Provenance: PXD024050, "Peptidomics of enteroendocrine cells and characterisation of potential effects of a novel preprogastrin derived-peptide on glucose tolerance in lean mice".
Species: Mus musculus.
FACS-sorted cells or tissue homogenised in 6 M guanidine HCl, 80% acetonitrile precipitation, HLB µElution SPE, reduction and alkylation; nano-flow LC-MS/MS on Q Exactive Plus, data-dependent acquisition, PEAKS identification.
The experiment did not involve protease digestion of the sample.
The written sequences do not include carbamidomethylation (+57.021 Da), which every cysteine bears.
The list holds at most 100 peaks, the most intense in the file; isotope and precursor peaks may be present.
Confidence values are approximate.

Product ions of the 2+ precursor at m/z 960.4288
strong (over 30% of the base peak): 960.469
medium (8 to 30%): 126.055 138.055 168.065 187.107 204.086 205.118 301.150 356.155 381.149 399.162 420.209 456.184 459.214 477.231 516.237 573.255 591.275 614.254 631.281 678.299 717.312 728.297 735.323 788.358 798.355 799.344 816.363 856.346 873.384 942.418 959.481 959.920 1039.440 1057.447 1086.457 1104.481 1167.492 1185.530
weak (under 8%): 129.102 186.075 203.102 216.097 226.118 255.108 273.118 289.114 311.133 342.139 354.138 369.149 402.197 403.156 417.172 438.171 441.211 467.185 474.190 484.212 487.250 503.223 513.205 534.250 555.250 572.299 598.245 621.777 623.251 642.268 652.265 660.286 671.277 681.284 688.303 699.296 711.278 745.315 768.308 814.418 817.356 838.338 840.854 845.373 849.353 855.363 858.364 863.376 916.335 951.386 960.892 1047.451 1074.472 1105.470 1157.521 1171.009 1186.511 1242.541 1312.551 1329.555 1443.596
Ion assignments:
- 205.118: y2 +SV
- 420.209: y5 +TGG
- 477.231: y6 +G
- 534.250: y7 +G
- 591.275: y8 +G
- 678.299: y9 +S
- 735.323: y10 +G
- 863.376: y11 +Q
- 1047.451: y13 +PS
- 1104.481: y14 +G
- 503.223: b5
- 631.281: b6 +Q
- 688.303: b7 +G
- 745.315: b8 +G
- 816.363: b9 +A
- 873.384: b10 +G
- 1057.447: b12 +PS
- 1185.530: b13 +Q
- 1242.541: b14 +G
- 1329.555: b15 +S
- 1443.596: b17 +GG
- 187.107: y2-18
- 301.150: y4-18
- 402.197: y5-18
- 459.214: y6-18
- 516.237: y7-18
- 573.255: y8-18
- 660.286: y9-18
- 717.312: y10-18
- 845.373: y11-18
- 1086.457: y14-18
- 1157.521: y15-18
- 614.254: b6-17
- 671.277: b7-17
- 728.297: b8-17
- 798.355: b9-18
- 799.344: b9-17
- 855.363: b10-18
- 856.346: b10-17
- 1039.440: b12-18
- 1167.492: b13-18
- 1312.551: b15-17
- 216.097: internal SQ
- 226.118: internal AGP
- 255.108: internal SQG-18
- 273.118: internal SQG
- 356.155: internal PSGN
- 484.212: internal PSGNQ
Likeliest peptide: FPSGNQGGAGPSQGSGGGTGGSV
P(correct): 0.99
PTMs: none | Formula: C77H118N26O32 | Mass error: +1.3 ppm | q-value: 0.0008 | Residues the ladder does not order: F1-N5, P11-S12, T19-G21, S22-V23